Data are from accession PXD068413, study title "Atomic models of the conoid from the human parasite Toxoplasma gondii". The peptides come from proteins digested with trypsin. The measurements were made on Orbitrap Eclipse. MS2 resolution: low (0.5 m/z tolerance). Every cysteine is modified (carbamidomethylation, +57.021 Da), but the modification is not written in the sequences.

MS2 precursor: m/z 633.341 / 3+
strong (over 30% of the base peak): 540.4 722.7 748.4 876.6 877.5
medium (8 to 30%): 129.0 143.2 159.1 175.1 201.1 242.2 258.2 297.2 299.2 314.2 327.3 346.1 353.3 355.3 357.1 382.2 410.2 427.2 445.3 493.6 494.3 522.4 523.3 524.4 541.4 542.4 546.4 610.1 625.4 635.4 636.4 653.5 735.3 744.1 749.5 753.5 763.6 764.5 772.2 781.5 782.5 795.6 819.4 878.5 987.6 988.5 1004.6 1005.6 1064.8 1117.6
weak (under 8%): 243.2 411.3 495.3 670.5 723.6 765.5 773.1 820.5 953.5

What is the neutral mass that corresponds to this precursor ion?
1897.001 Da, which is the difference m/z − 1.00728 multiplied by 3.

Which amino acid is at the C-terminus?
R (arginine).

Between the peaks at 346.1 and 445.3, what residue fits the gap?
The two peaks differ by 99.2; this matches valine (V), residue mass 99.1.

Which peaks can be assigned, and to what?
175.1	y1+
346.1	y3+
445.3	y4+
546.4	y5+
748.4	y7+
819.4	y8+
1004.6	y10+
1117.6	y11+
314.2	b3+
653.5	b6+
781.5	b7+
522.4	b5-H2O+
523.3	b5-NH3+
636.4	b6-NH3+
763.6	b7-H2O+
625.4	a6+
753.5	a7+
410.2	b4-NH3+ or y8++
427.2	b4+ or y4-H2O+
540.4	b5+ or b10++
876.6	y9+ or b8-H2O+
524.4	b5-NH3+ isotope
749.5	y7+ isotope
782.5	b7+ isotope
820.5	y8+ isotope
1005.6	y10+ isotope

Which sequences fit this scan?
* QQGLLLQLQGADSTVNGR, 99%

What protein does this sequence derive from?
Uncharacterized protein (TGME49_224700, S8F0H4), residues 1402 to 1419.

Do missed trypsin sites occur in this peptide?
Missed cleavages: none.

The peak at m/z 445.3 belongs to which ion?
m/z 445.3: y4+, the last 4 residues (VNGR), charge 1+.

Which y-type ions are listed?
y1, y3, y4, y5, y7, y8, y10 and y11.